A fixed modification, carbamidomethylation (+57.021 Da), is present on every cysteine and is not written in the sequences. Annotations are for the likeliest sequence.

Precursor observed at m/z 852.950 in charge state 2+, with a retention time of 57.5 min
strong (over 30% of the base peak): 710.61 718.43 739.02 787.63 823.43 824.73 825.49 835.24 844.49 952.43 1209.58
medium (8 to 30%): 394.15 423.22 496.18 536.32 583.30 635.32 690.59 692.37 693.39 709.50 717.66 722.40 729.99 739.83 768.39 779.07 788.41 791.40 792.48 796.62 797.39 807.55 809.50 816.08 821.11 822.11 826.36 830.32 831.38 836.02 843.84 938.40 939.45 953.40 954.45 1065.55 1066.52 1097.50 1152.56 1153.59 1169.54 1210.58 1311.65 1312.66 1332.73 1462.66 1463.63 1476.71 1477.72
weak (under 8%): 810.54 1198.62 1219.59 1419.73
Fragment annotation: 423.22 (y(3)) | 536.32 (y(4)) | 635.32 (y(5)) | 692.37 (y(6)) | 823.43 (y(7)) | 952.43 (y(8)) | 1065.55 (y(9)) | 1152.56 (y(10)) | 1209.58 (y(11)) | 1419.73 (y(13)) | 710.61 (y(13)^2) | 1476.71 (y(14)) | 739.02 (y(14)^2) | 787.63 (y(15)^2) | 496.18 (b(5)) | 1169.54 (b(12)) | 843.84 (p-H2O^2) | 693.39 (y(6) 13C) | 953.40 (y(8) 13C) | 1066.52 (y(9) 13C) | 1153.59 (y(10) 13C) | 1210.58 (y(11) 13C) | 1477.72 (y(14) 13C)
Rank 1: MPGPLGSLEMGVLTFR 90%
Modifications: none
Molecular formula: C76H125N19O21S2
Backbone bonds with an ion: 12 of 15
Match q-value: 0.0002
Precursor neutral mass: 1703.885 Da
Residues the ladder does not order: P4-L5, T14-R16

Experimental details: Sample conditions: run type: standard; material: synthetic tryptic peptide pool. MS instrument: Orbitrap Fusion ETD | fragmentation: CID. Low-resolution MS/MS; allow 0.5 m/z on fragment masses. Origin: chemical peptide synthesis.